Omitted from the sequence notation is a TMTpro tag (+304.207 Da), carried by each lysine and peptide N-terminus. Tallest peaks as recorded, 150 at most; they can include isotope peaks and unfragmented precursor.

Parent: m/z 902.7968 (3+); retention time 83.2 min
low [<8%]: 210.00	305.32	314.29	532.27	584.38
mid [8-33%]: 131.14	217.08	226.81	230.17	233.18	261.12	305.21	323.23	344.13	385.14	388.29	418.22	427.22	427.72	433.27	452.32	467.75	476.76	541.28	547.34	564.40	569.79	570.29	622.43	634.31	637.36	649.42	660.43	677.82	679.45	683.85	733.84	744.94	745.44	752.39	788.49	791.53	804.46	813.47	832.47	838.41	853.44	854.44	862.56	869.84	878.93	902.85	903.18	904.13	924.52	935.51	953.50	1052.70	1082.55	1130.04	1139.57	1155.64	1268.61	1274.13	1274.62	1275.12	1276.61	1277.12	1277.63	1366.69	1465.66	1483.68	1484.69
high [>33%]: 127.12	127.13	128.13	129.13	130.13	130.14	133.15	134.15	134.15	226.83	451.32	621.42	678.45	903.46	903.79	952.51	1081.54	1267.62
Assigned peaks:
451.32	y(1)
564.40	y(2)
621.42	y(3)
678.45	y(4)
791.53	y(5)
862.56	y(6)
433.27	b(1)
637.36	b(3)
752.39	b(4)
853.44	b(5)
952.51	b(6)
1081.54	b(7)
1267.62	b(9)
1483.68	b(11)
1465.66	b(11)-H2O
217.08	int(DT)
305.21	tag ion
127.12	reporter ion
127.13	reporter ion
128.13	reporter ion
129.13	reporter ion
130.13	reporter ion
130.14	reporter ion
131.14	reporter ion
133.15	reporter ion
134.15	reporter ion
134.15	reporter ion
452.32	y(1) iso1
622.43	y(3) iso1
679.45	y(4) iso1
854.44	b(5) iso1
953.50	b(6) iso1
1082.55	b(7) iso1
1268.61	b(9) iso1
1484.69	b(11) iso1
Suggested sequence: QGFDTVEGESEMTEALGGLK (secure)
Precursor error: -1.1 ppm; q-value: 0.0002; Order not shown by the fragments: G2-F3, G8-E9, S10-E11, M12-E14

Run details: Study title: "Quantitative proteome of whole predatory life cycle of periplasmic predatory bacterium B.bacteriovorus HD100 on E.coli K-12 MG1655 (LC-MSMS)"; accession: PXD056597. Source organism: Bdellovibrio bacteriovorus HD100. Conditions of this sample: strain: HD100 and K-12 MG1655; material: cell pellet; genotype: wild type; medium: Ca/HEPES buffer. The proteins were cleaved with trypsin. The data come from Orbitrap Fusion Lumos.